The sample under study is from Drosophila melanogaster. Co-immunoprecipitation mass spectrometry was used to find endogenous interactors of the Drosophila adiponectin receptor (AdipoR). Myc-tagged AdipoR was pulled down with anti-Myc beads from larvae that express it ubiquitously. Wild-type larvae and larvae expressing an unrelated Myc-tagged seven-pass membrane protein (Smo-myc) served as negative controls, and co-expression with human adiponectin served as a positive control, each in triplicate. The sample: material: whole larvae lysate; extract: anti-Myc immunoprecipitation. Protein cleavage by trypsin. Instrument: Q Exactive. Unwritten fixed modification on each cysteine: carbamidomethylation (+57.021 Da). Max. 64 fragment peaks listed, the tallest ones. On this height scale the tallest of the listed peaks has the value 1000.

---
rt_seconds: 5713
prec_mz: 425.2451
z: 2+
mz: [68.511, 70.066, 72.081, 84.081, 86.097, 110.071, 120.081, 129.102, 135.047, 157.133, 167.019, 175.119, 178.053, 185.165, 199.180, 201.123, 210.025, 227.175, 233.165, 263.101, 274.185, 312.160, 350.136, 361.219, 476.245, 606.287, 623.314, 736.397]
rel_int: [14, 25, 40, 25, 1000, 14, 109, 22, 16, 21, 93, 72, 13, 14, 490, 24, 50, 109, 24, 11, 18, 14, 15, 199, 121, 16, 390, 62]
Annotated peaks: 175.119 y1; 274.185 y2; 361.219 y3; 476.245 y4; 623.314 y5; 312.160 y5 2+; 736.397 y6; 227.175 b2; 606.287 y5-NH3; 199.180 a2; 263.101 internal-FD; 350.136 internal-FDS; 72.081 imm. V; 86.097 imm. L/I; 120.081 imm. F
Matches: {"LLFDSVR": "99%"}
PTMs: none | Theoretical neutral mass: 848.4756 Da | Precursor error: +0.1 ppm | Explained intensity: 88% | Protein match: GH20802p (Dmel\CG2233, Q9W3L4) | Species: Drosophila melanogaster | Precursor neutral mass: 848.476 Da | Residues whose order the peaks leave open: none